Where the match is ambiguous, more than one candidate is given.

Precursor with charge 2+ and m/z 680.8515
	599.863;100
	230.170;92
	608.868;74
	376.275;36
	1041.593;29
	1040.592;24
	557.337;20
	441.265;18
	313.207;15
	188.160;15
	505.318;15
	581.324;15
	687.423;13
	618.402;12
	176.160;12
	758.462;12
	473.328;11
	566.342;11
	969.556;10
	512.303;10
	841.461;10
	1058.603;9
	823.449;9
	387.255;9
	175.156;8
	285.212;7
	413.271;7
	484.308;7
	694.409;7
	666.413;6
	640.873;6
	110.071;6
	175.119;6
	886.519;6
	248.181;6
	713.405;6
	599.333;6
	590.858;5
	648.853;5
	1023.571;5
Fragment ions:
230.170 → intact tag
376.275 → y1
441.265 → b2-CH4SO
505.318 → y2
687.423 → y4-H3PO4
618.402 → y3
758.462 → y5-H3PO4
512.303 → b3-CH4SO
886.519 → y6-H3PO4
648.853 → p-CH4SO++
Proposed sequence: (tmt)-M(ox)QAS(ph)IEK(tmt) (highly likely)
PTMs: a TMT 6/10/11-plex tag on the N-terminus, oxidation on M1, phosphorylation on S4 and a TMT 6/10/11-plex tag on K7
Chemical formula: C49[13C]8H100N11[15N]2O20PS
Matched intensity: 32%
Protein match: Nucleophosmin (NPM1, P06748)
Observed mass: 1359.688 Da
Order not fixed by the main ion series: M1-S4

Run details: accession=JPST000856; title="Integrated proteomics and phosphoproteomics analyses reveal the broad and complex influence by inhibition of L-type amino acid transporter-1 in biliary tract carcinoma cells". Source species: Homo sapiens. Sample details: strain: KKU-213; material: biliary tract cancer cells; extract: IMAC phosphopeptide enrichment. Protease used: trypsin. These spectra were measured on Q Exactive.